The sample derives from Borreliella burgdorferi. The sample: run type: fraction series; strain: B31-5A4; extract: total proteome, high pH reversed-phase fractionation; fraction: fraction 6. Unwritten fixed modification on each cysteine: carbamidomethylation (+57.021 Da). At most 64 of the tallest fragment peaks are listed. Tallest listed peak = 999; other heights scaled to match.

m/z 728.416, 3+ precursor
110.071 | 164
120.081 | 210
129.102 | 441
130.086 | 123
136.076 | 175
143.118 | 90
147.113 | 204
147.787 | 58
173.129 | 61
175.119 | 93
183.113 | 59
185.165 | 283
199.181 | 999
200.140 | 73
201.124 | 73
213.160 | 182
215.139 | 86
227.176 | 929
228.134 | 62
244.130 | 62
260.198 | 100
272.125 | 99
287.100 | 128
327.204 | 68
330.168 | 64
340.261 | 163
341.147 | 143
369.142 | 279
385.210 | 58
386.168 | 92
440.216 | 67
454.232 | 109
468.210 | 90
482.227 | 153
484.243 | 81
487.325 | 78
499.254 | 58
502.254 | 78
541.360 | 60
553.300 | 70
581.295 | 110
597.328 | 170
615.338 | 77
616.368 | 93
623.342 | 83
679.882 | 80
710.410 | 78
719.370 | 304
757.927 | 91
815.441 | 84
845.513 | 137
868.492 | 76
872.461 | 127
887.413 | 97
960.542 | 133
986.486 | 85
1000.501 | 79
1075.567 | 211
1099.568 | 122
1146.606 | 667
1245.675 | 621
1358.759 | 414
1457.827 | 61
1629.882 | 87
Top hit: IIIVNN[Deamidated]GVIVADDTKENIIK as its M+1 isotope
How sure: highly likely, 90%
Molecular formula: C97H168N24O32
Share of listed intensity explained: 66%
Order not shown by the fragments: T14-K15, N17-I18
Peaks accounted for: 129.102 is y1-H2O | 130.086 is y1-NH3 | 147.113 is y1 | 185.165 is internal-IV-CO | 199.181 is a2 | 200.140 is internal-NI-CO | 213.160 is internal-IV | 227.176 is b2 | 228.134 is internal-NI | 260.198 is y2 | 272.125 is internal-N[Deamidated]GV | 287.100 is internal-NN[Deamidated]G | 327.204 is internal-IVN | 340.261 is b3 | 385.210 is internal-N[Deamidated]GVI | 386.168 is internal-VNN[Deamidated]G | 487.325 is y4 | 616.368 is y5 | 623.342 is y11^2 | 679.882 is y12^2 | 757.927 is y14^2 | 815.441 is y15^2 | 845.513 is y7 | 872.461 is y16^2 | 960.542 is y8 | 1075.567 is y9 | 1146.606 is y10 | 1245.675 is y11 | 1358.759 is y12 | 1457.827 is y13 | 1629.882 is y15